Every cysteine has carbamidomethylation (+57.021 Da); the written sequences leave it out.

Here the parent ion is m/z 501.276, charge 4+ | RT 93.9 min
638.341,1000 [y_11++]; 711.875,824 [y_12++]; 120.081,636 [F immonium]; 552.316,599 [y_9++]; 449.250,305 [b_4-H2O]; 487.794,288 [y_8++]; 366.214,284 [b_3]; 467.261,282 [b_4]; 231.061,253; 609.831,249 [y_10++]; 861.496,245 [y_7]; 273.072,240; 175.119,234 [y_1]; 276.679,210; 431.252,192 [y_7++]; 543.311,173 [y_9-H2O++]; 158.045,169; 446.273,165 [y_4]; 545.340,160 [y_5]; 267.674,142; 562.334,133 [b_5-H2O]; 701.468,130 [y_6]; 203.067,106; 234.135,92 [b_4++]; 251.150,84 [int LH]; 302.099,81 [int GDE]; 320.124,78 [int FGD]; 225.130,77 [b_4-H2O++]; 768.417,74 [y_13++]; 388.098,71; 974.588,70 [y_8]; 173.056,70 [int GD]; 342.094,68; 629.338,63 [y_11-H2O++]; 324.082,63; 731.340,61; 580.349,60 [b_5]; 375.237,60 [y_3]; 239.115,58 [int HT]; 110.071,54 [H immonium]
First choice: [Dimethyl]-SLHTLFGDELCK[Dimethyl]VASLR
P(correct): 0.90
Close rivals: none found
Modifications: dimethylation on the N-terminus and dimethylation on K12; Elemental formula: C89H148N24O26S; Intensity explained: 83%; Backbone bonds with an ion: 13 of 16; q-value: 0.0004; Protein's organism: Bos taurus

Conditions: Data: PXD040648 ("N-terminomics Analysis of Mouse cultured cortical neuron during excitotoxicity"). Sampled organism(s): Mus musculus. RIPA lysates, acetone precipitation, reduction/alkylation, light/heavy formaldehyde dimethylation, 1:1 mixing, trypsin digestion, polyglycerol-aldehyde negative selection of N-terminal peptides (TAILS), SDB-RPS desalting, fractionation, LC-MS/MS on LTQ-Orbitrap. Protein digestion was performed with trypsin. Instrument used: LTQ Orbitrap. Fragmentation used: HCD.